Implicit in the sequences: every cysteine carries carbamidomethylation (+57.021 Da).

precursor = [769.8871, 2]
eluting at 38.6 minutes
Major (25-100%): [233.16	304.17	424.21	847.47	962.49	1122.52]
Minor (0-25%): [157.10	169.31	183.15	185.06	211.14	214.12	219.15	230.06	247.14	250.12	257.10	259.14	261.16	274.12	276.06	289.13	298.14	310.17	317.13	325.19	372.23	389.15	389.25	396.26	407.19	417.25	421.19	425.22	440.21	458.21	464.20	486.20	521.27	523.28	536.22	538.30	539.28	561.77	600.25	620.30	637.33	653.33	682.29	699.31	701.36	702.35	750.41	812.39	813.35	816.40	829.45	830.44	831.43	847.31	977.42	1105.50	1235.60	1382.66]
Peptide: GVFLCDPLNVNYK [0.99]
Mods: only the fixed ones | Chemical formula: C70H107N17O20S | Calculated mass: 1537.7599 Da | Share of listed intensity explained: 82% | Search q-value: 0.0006 | Neutral mass: 1537.760 Da
Fragment ions:
157.10	b2
183.15	internal PL-CO
211.14	internal PL
214.12	internal NV
219.15	internal VF-CO
233.16	internal FL-CO
247.14	internal VF
261.16	internal FL
274.12	internal LC
276.06	internal CD
304.17	b3
310.17	y2
325.19	internal PLN
389.15	internal LCD
389.25	a4
407.19	y3-NH3
417.25	b4
421.19	internal FLC
424.21	y3
440.21	internal DPLN
486.20	internal LCDP
523.28	y4
536.22	internal FLCD
538.30	internal PLNVN
561.77	y9²⁺
620.30	y5-NH3
637.33	y5
701.36	internal PLNVNY
750.41	y6
830.44	y7-NH3
847.47	y7
962.49	y8
1105.50	y9-NH3
1122.52	y9
1235.60	y10
1382.66	y11

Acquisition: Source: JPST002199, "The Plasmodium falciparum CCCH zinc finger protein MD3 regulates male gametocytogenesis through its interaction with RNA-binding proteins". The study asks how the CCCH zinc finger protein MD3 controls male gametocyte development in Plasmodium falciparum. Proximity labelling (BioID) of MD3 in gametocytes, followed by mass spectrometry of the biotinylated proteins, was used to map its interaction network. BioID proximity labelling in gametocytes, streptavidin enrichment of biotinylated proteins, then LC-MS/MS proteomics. Sample conditions: organism: Plasmodium falciparum. The proteins were cleaved with trypsin. The technique used to fragment the peptides was HCD.